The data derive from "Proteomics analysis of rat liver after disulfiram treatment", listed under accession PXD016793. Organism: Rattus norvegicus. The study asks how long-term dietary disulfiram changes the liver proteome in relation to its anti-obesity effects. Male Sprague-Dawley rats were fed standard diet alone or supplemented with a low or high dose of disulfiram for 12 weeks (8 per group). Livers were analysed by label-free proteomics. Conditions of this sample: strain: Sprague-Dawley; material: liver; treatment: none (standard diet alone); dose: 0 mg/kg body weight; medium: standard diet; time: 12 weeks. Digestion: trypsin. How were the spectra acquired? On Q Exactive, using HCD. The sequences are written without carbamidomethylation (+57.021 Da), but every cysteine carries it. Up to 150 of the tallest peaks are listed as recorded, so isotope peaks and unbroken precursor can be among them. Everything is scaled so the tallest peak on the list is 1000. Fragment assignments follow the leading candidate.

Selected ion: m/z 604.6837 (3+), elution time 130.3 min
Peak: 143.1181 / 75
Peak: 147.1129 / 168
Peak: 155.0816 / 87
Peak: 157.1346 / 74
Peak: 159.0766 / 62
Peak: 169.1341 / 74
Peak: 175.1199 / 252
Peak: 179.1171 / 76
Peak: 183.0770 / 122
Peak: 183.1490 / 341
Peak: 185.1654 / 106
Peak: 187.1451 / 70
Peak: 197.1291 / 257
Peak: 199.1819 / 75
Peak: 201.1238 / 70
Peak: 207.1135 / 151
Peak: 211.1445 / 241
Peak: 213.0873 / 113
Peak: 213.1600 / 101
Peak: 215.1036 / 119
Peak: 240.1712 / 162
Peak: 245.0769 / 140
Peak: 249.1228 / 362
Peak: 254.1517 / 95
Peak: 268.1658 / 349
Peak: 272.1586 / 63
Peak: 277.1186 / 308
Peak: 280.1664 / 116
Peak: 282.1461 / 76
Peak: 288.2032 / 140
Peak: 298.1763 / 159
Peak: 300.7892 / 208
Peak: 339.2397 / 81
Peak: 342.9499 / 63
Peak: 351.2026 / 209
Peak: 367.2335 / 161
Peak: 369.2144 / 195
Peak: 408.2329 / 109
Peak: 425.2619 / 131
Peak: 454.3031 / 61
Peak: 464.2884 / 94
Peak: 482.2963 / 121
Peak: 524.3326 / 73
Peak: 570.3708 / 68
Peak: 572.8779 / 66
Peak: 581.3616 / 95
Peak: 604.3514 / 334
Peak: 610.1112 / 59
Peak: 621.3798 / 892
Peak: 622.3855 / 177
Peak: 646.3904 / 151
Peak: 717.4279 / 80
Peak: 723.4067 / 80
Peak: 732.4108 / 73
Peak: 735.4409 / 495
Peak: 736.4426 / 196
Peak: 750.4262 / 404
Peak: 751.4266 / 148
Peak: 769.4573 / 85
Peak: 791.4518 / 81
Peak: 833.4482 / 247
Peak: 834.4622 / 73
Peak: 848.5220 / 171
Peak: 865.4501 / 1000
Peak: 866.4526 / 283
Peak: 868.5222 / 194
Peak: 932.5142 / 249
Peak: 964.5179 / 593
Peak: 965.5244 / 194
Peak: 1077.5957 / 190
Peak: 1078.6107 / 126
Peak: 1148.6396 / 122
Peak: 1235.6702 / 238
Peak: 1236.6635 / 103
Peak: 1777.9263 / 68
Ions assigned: 155.0816 is internal T[Dehydrated]A | 159.0766 is internal SA | 169.1341 is a2 | 175.1199 is y1 | 179.1171 is b2-H2O | 183.1490 is internal PL-CO | 185.1654 is internal LV-CO | 197.1291 is b2 | 201.1238 is internal LS | 211.1445 is internal PL | 213.1600 is internal LV | 215.1036 is internal VD | 240.1712 is a3 | 245.0769 is internal DE | 254.1517 is y4-NH3^2 | 268.1658 is b3 | 272.1586 is internal LSA | 280.1664 is internal PLS-H2O | 288.2032 is y2 | 298.1763 is internal PLS | 339.2397 is a4 | 351.2026 is internal T[Dehydrated]AVP | 367.2335 is b4 | 369.2144 is internal PLSA | 408.2329 is y3-NH3 | 425.2619 is y3 | 464.2884 is b5 | 482.2963 is internal PLSAL | 524.3326 is y4 | 581.3616 is internal PLSALV | 621.3798 is y5 | 622.3855 is y5 M+1 | 646.3904 is b7-H2O | 717.4279 is b8-H2O | 723.4067 is y13^2 | 732.4108 is y6-H2O | 735.4409 is b8 | 736.4426 is b8 M+1 | 750.4262 is y6 | 751.4266 is y6 M+1 | 848.5220 is b9 | 865.4501 is y7 | 866.4526 is y7 M+1 | 964.5179 is y8 | 965.5244 is y8 M+1 | 1077.5957 is y9 | 1148.6396 is y10 | 1235.6702 is y11 | 1236.6635 is y11 M+1
Candidate: LT[Dehydrated]AVPLSALVDEPVHIR [strong, 90%]
Molecular formula: C83H138N22O23 | Explained intensity: 73% | Bond coverage: 15 of 16 | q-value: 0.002 | Stretches of unproven order: L1-T2